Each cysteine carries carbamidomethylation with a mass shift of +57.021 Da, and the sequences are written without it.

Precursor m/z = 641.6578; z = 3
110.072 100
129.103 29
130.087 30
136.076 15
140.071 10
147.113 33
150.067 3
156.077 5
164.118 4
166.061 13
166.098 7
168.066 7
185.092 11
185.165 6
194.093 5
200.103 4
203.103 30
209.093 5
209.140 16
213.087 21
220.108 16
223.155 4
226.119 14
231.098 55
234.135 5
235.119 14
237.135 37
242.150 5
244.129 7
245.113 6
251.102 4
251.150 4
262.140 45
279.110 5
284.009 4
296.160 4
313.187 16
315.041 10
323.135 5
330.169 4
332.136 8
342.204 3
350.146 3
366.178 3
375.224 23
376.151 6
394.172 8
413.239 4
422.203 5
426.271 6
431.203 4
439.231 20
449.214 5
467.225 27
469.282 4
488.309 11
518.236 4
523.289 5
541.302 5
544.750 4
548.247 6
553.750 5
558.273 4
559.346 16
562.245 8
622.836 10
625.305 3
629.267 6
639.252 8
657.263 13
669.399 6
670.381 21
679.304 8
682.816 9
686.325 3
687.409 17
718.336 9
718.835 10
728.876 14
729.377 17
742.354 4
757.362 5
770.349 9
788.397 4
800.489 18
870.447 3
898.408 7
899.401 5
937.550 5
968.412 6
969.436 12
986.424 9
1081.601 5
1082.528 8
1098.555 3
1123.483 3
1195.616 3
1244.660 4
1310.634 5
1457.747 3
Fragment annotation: y1 = 147.113, y2 = 262.140, y3 = 375.224, y4 = 488.309, y5 = 559.346, y6 = 687.409, y7 = 800.489, y8 = 937.550, y8²⁺ = 469.282, y10 = 1081.601, y10²⁺ = 541.302, y11 = 1244.660, y11²⁺ = 622.836, y13²⁺ = 728.876, b2 = 231.098, b3 = 330.169, b4 = 467.225, b6 = 679.304, b9 = 986.424, b10 = 1123.483, b10²⁺ = 562.245, b12²⁺ = 682.816, b13²⁺ = 718.336, y1-H2O = 129.103, y1-NH3 = 130.087, y2-H2O = 244.129, y2-NH3 = 245.113, y6-H2O = 669.399, y6-NH3 = 670.381, y14-H2O²⁺ = 788.397, b2-H2O = 213.087, b4-H2O = 449.214, b9-H2O = 968.412, a2 = 203.103, a4 = 439.231, QA internal = 200.103, VH-CO internal = 209.140, HI-CO internal = 223.155, HP internal = 235.119, VH internal = 237.135, IQ internal = 242.150, HI internal = 251.150, IQA internal = 313.187, LLD internal = 342.204, HPD internal = 350.146, EVH internal = 366.178, PDY internal = 376.151, ALLD internal = 413.239, IQAL internal = 426.271, PDYGSH internal = 657.263, H immonium = 110.072, Y immonium = 136.076, b13²⁺ M+1 = 718.835, y13²⁺ M+1 = 729.377
Potential peptides:
1. TEVHPDYGSHIQALLDK (confident, 99%)
Modified residues: none; Chemical formula: C85H131N23O28; Theoretical neutral mass: 1921.9534 Da; Precursor mass error: -0.9 ppm; Explained intensity: 74%; Backbone bonds with an ion: 13 of 16; Protein: Catalase (CAT, P04040); Position in protein: 483-499; Measured neutral mass: 1921.952 Da

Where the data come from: The biological source of the sample is Homo sapiens. Fragmentation type: HCD.